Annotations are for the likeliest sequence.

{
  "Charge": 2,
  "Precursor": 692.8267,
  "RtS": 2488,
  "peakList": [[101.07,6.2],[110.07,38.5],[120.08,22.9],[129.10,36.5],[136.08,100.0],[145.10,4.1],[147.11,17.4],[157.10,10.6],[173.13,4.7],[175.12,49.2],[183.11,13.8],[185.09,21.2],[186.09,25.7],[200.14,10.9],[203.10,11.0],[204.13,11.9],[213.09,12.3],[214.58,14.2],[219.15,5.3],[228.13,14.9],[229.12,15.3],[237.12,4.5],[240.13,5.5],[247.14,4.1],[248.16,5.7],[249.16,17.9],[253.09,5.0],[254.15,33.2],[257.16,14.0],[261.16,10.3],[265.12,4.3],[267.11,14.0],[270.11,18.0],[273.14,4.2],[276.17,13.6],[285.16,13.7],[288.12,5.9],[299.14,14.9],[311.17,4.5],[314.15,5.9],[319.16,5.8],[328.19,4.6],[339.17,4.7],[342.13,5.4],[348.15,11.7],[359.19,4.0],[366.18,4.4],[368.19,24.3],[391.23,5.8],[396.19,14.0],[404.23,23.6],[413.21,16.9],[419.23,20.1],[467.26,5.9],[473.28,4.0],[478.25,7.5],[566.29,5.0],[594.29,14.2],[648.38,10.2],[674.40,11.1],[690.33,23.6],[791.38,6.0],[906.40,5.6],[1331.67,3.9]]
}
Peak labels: 147.11 is y1 +K | 248.16 is y2 +T | 478.25 is y4 +TE | 690.33 is y6 +PD | 791.38 is y7 +T | 396.19 is y7^2 | 906.40 is y8 +D | 203.10 is b2 +TT | 129.10 is y1-H2O | 359.19 is y3-H2O | 185.09 is b2-H2O | 348.15 is b3-H2O | 136.08 is immonium Y
Peptide: TTYIDTPDTETK
Posterior probability: 0.99
Mods: none
Theoretical neutral mass: 1383.6406 Da
Backbone bonds with an ion: 7 of 11
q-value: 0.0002
Species: Saccharomyces cerevisiae
Neutral mass: 1383.639 Da
Specificity: one end was not made by the enzyme
Residues the ladder does not order: Y3-I4, P7-D8, T9-E10

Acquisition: Biological source: Saccharomyces cerevisiae. Baker's yeast strains (wild type, RPN4 deletion, and reduced-proteasome PRE1 promoter mutant) were exposed briefly to ethanol. The proteomes were compared to see how the ubiquitin-proteasome system and Rpn4 shape the ethanol stress response. Sample conditions: medium: YPD. Proteins were subjected to digestion with trypsin. The instrument was Q Exactive HF.